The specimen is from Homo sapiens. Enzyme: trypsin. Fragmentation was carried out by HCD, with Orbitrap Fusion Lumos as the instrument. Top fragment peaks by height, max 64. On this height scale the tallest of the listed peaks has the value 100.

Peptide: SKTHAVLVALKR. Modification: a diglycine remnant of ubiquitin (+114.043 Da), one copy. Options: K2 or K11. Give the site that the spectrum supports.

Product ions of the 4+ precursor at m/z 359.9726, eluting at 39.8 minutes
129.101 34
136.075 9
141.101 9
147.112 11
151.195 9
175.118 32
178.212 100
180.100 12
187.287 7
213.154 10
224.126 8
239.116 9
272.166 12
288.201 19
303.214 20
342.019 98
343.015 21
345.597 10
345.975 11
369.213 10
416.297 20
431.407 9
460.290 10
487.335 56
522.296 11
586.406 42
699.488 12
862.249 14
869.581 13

y3 at 416.297, y4 at 487.335 and y5 at 586.406 can be explained by K2 but not by K11. SK[GG]THAVLVALKR, with K2 as the site.

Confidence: 99%
Peak labels: y4 (487.34) | y5 (586.41) | y1 (175.12) | y3 (416.30) | y2 (303.21) | y6 (699.49)